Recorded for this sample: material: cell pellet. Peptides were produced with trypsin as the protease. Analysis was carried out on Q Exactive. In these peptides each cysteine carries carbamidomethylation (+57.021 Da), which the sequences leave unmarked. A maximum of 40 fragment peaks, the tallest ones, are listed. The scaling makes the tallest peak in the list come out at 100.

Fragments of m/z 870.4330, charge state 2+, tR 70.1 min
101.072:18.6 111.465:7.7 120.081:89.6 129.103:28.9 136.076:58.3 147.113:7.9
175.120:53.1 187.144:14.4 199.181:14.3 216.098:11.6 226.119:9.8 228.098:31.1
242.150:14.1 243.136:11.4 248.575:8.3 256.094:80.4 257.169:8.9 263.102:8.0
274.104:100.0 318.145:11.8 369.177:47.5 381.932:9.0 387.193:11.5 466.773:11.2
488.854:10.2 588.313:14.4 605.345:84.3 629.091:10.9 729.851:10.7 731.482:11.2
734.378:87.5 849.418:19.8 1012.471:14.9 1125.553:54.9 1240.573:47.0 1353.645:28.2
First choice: DGTLIDLYDEPYGIR - 0.99
Mods: none; Calculated mass: 1738.8414 Da; Matched intensity: 67%; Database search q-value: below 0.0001; Protein: Beta-glucuronidase (uidA, A0AAE6IRN6); Measured neutral mass: 1738.851 Da; Order not fixed by the main ion series: D1-T3, P11-I14
Fragment annotation:
101.072:18.6 [?] 111.465:7.7 [?] 120.081:89.6 [?] 129.103:28.9 [?] 136.076:58.3 [imm. Y] 147.113:7.9 [?]
175.120:53.1 [y1] 187.144:14.4 [?] 199.181:14.3 [?] 216.098:11.6 [?] 226.119:9.8 [?] 228.098:31.1 [?]
242.150:14.1 [?] 243.136:11.4 [?] 248.575:8.3 [?] 256.094:80.4 [b3-H2O] 257.169:8.9 [?] 263.102:8.0 [?]
274.104:100.0 [b3] 318.145:11.8 [PYG internal] 369.177:47.5 [b4-H2O] 381.932:9.0 [?] 387.193:11.5 [b4] 466.773:11.2 [?]
488.854:10.2 [?] 588.313:14.4 [y5-NH3] 605.345:84.3 [y5] 629.091:10.9 [?] 729.851:10.7 [?] 731.482:11.2 [?]
734.378:87.5 [y6] 849.418:19.8 [y7] 1012.471:14.9 [y8] 1125.553:54.9 [y9] 1240.573:47.0 [y10] 1353.645:28.2 [y11]